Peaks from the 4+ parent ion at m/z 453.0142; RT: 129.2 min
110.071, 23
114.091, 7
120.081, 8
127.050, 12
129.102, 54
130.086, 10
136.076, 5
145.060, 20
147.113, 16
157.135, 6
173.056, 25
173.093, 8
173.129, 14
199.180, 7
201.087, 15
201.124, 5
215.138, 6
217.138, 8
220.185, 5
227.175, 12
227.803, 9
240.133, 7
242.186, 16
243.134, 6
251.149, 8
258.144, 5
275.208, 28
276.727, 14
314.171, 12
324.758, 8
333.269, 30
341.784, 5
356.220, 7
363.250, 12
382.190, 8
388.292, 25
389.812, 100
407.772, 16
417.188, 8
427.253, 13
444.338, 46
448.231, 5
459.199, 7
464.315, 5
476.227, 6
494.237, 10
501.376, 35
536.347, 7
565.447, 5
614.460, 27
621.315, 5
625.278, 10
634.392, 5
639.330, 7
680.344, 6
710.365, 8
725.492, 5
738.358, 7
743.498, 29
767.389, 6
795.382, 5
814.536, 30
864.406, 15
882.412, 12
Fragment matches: 110.071 is H immonium; 129.102 is y1-H2O; 130.086 is y1-NH3; 145.060 is a2; 147.113 is y1; 173.056 is b2; 173.093 is int. AE-CO; 173.129 is int. SL-CO; 199.180 is int. IL-CO; 201.087 is int. AE; 201.124 is int. SL; 215.138 is int. EI-CO; 227.175 is int. IL; 240.133 is int. IGS-H2O; 242.186 is int. LK; 243.134 is int. EI; 251.149 is int. LH; 258.144 is int. IGS; 275.208 is y2; 314.171 is int. LAE; 356.220 is int. EIL; 363.250 is y6-H2O^2+; 382.190 is int. LHM; 388.292 is y3; 407.772 is y7^2+; 427.253 is int. LAEI; 464.315 is y8^2+; 476.227 is b5-H2O; 494.237 is b5; 501.376 is y4; 536.347 is y10^2+; 614.460 is y5; 625.278 is b6; 710.365 is a7; 725.492 is y6-H2O; 738.358 is b7; 743.498 is y6; 767.389 is a8; 795.382 is b8; 814.536 is y7; 864.406 is b9-H2O; 882.412 is b9
Peptide matches:
1) DGALHMIGSLAEILLKK (0.99)
Modified residues: none
Molecular formula: C81H141N21O23S
Calculated monoisotopic mass: 1808.0230 Da
Precursor error: +2.6 ppm
Cleavages seen: 13 of 16
Protein match: Importin-7 (Ipo7, Q9EPL8)
Protein's organism: Mus musculus
Order not shown by the fragments: D1-G2, A3-H5

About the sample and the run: Origin (species): Mus musculus. Proteins were proteolysed with trypsin. Instrument and fragmentation method: Orbitrap Exploris 480, HCD.